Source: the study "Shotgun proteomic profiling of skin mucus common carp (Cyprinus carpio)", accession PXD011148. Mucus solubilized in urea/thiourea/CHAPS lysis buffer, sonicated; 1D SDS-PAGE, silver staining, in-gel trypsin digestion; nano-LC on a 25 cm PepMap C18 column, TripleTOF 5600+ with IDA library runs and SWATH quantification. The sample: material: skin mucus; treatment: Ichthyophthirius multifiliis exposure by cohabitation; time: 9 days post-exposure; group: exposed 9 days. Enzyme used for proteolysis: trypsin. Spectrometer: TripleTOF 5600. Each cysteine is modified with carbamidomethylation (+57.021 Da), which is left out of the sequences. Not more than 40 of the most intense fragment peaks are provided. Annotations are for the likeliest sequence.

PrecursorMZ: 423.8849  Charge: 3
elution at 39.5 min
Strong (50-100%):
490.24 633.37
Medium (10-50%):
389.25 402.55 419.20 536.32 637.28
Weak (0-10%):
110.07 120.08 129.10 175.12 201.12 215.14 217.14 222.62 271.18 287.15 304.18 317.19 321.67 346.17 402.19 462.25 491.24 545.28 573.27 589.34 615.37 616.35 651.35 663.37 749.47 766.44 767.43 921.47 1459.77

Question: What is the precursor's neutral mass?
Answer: 1268.633 Da, i.e. (m/z − 1.00728) × 3.

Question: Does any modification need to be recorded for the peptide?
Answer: Yes. Modification list: oxidation on M5.

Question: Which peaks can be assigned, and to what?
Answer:
175.12  y1
389.25  y3
536.32  y4
633.37  y5
317.19  y5^2
304.18  b2
419.20  b3
490.24  b4
637.28  b5
271.18  y2-NH3
615.37  y5-H2O
616.35  y5-NH3
287.15  b2-NH3
402.55  prec-CH4SO^3
120.08  F immonium

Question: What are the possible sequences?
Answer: RFDAM[Oxidation]PFTLR, 99%

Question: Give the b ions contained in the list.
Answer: b2, b3, b4 and b5.

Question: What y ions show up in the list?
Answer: y1, y3, y4 and y5.

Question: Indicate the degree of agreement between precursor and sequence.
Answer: From the calculated m/z, 423.8851, an error of -0.6 ppm follows.

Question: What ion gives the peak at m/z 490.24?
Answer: The peak at m/z 490.24 comes from b4, that is, the first 4 residues (RFDA), charge 1+.